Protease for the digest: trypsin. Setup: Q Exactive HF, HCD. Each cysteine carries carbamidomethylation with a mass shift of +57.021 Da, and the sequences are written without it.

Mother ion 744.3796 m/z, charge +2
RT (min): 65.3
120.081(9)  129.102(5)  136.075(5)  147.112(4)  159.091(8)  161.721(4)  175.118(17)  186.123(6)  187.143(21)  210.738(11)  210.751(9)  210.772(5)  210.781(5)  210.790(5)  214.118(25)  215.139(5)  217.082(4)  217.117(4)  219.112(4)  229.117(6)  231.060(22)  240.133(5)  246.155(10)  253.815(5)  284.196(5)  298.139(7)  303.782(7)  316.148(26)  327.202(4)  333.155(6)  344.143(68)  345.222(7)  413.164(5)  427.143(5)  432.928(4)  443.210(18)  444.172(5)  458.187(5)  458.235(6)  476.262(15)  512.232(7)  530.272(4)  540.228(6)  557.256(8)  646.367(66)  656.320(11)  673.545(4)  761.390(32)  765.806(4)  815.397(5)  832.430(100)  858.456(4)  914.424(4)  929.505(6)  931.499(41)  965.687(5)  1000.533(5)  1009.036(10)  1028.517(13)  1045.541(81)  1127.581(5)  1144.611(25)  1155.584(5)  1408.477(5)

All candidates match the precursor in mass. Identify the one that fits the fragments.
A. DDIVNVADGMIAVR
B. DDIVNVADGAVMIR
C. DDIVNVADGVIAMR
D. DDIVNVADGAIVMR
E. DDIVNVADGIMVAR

The answer is E. Number of matched b and y ions: 13 for A, 12 for B, 12 for C, 12 for D and 15 for E.

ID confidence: high, 99%
Ion assignments:
y8+	832.430
y10+	1045.541
b3+	344.143
y6+	646.367
y9+	931.499
y7+	761.390
a3+	316.148
int(VN)	214.118
y11+	1144.611
b2+	231.060
b4+	443.210
y1+	175.118
y4+	476.262
y10-NH3+	1028.517
b6+	656.320
y2+	246.155
b5+	557.256
y3+	345.222
int(VN-CO)	186.123
int(DI)	229.117
b5-NH3+	540.228
y11-NH3+	1127.581
y8-NH3+	815.397
int(IVN)	327.202